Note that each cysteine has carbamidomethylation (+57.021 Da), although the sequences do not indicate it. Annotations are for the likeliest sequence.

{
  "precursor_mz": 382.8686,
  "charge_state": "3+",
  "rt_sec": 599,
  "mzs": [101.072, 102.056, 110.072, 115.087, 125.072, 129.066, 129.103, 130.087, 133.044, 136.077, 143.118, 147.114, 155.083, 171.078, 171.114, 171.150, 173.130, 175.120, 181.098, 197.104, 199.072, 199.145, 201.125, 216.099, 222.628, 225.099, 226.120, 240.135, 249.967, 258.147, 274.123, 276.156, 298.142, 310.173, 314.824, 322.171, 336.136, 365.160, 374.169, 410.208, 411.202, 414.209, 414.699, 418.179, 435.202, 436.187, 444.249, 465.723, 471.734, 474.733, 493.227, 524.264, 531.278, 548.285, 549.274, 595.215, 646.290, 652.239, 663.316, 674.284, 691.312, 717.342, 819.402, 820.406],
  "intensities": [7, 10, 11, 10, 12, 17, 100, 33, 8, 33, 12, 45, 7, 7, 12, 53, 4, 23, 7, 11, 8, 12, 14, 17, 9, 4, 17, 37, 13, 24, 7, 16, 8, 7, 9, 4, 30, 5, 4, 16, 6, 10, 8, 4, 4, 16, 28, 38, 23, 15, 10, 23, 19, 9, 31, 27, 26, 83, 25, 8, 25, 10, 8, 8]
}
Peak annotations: y1 at 147.114 | y2 at 276.156 | y4 at 444.249 | y4(2+) at 222.628 | y5 at 531.278 | y6 at 691.312 | y7 at 819.402 | y7(2+) at 410.208 | y8(2+) at 474.733 | y9(2+) at 524.264 | b2 at 199.145 | y1-18 at 129.103 | y1-17 at 130.087 | y2-18 at 258.147 | y6-17 at 674.284 | y8-18(2+) at 465.723 | a2 at 171.150 | PAE internal at 298.142 | EKC internal at 418.179 | Imm-E at 102.056 | Imm-C(cam) at 133.044 | y7 M+1 at 820.406
Call: VVEKCSPAEK (99%)
PTMs: only the fixed ones; Chemical formula: C48H83N13O17S; Mass error: +7.8 ppm; Explained intensity: 44%; Bonds covered: 8 of 9; From protein: Na(+)/H(+) exchange regulatory cofactor NHE-RF3 (PDZK1, Q5T2W1); Organism: Homo sapiens; Observed mass: 1145.584 Da

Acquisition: Source species: Homo sapiens. Sample details: method: Q Exactive, LC-MS/MS. For digestion, trypsin was used. Peptide fragmentation: HCD.